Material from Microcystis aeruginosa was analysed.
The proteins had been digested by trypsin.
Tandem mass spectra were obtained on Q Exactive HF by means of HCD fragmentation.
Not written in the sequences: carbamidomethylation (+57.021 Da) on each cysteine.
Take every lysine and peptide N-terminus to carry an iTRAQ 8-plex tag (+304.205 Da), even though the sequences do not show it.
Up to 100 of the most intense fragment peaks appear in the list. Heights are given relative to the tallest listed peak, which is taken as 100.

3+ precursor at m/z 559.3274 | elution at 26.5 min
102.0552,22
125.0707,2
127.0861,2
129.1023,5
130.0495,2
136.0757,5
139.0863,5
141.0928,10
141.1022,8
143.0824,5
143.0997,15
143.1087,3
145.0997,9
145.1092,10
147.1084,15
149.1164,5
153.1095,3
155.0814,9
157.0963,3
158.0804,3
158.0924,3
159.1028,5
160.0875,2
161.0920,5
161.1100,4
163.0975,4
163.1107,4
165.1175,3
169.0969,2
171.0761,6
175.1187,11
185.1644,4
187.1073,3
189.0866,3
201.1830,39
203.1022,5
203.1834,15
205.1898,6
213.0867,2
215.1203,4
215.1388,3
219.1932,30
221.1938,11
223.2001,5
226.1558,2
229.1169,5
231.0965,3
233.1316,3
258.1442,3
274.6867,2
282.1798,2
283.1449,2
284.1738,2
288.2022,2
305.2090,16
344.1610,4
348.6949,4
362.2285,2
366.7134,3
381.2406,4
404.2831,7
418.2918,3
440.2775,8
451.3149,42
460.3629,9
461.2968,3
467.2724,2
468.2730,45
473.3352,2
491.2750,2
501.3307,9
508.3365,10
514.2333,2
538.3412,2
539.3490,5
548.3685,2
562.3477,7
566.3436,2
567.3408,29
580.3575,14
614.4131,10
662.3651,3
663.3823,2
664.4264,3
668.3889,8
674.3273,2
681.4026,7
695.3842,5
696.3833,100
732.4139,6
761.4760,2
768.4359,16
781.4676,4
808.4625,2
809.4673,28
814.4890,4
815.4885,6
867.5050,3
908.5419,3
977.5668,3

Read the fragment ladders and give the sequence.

Given a precursor m/z of 559.3274 and a charge of 3+, the neutral mass equals 1674.960 Da.

The y-ion series, read from the C-terminus, with a start of 19.018 (water plus a proton):
y1 451.3149: +432.2971 = K(+304.21)
y2 580.3575: +129.0426 = E
y3 681.4026: +101.0451 = T
y4 768.4359: +87.0333 = S
y5 867.5050: +99.0691 = V
Delta (MH+ - last y): 808.46 = an unread stretch

b ladder, starting at 1.007 for a proton, read from the N-terminus:
b1 468.2730: +467.2657 = Y with the terminal +304.21
b2 567.3408: +99.0678 = V
b3 696.3833: +129.0425 = E
b4 809.4673: +113.0840 = L/I
b5 908.5419: +99.0746 = V

The match is the peptide YVEIVSTEK. Its calculated mass is 1674.965 Da. Note that the steps do not separate L from I.

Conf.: 99%
Ions assigned:
- 102.0552: immonium E
- 136.0757: immonium Y
- 161.0920: internal-ST-CO
- 169.0969: internal-VS-H2O
- 171.0761: internal-ST-H2O
- 187.1073: internal-VS
- 189.0866: internal-ST
- 203.1022: internal-TE-CO
- 213.0867: internal-TE-H2O
- 229.1169: internal-VE
- 231.0965: internal-TE
- 305.2090: intact tag
- 440.2775: a1+
- 451.3149: y1+
- 468.2730: b1+
- 539.3490: a2+
- 562.3477: y2-H2O+
- 567.3408: b2+
- 580.3575: y2+
- 668.3889: a3+
- 681.4026: y3+
- 696.3833: b3+
- 768.4359: y4+
- 781.4676: a4+
- 809.4673: b4+
- 867.5050: y5+
- 908.5419: b5+